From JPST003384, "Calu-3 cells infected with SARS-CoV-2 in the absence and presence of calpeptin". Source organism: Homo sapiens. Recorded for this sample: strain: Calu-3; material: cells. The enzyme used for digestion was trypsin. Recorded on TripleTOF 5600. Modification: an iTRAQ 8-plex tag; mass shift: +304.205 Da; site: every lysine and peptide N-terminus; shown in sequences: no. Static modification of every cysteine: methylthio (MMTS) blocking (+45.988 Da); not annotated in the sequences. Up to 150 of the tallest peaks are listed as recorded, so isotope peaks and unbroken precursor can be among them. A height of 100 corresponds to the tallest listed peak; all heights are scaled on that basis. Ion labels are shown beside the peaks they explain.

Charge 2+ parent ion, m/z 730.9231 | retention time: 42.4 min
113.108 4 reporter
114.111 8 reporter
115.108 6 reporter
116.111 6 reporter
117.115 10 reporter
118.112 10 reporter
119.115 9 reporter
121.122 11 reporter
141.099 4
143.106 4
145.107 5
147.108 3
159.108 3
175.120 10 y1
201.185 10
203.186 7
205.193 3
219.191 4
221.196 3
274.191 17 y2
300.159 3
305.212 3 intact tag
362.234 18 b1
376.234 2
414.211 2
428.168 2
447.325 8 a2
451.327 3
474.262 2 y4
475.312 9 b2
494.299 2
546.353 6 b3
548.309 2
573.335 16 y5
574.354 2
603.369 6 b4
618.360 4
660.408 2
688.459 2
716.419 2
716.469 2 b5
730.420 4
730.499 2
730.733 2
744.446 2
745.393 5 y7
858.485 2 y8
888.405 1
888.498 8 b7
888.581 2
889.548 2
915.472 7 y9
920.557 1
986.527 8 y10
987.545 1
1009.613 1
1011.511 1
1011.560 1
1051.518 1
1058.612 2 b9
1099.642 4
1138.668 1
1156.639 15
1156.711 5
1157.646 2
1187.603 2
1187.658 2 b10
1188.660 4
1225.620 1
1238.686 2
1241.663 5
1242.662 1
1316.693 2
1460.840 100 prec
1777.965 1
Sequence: GLAGLGDVAEVR, probability 99%
Calculated monoisotopic mass: 1459.8301 Da
Matched intensity: 68%
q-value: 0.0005
Source protein: Glycogen phosphorylase, brain form (PYGB, P11216)
Position in protein: 18-29
Residues whose order the peaks leave open: G6-D7